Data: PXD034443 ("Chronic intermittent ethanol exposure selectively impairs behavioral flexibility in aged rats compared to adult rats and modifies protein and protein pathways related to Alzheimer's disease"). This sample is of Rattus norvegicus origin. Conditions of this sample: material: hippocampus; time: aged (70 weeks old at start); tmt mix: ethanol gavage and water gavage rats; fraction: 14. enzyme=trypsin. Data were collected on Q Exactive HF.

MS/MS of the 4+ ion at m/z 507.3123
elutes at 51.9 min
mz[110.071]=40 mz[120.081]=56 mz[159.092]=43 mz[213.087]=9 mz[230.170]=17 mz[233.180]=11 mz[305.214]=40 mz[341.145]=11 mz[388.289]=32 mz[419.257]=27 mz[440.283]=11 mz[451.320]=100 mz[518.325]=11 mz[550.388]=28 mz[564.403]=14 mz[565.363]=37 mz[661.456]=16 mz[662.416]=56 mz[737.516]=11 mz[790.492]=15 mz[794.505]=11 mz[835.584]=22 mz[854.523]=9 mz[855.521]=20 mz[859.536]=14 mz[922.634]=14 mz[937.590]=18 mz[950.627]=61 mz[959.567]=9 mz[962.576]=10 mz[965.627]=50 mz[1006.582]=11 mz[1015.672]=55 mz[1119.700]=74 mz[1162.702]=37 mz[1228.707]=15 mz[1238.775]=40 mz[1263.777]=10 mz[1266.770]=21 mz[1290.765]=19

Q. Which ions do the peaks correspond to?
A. y1 451.320, y2 550.388, b1 419.257, b2 518.325, b3 950.627, b5 1162.702, b6 1290.765, a3 922.634, internal-PDQ 341.145, imm. W 159.092, cleaved tag 305.214

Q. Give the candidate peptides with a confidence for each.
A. [+304.2071]-NVK[+304.2071]PDQWVK[+304.2071] (prob. 0.99)

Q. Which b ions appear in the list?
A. b1, b2, b3, b5 and b6.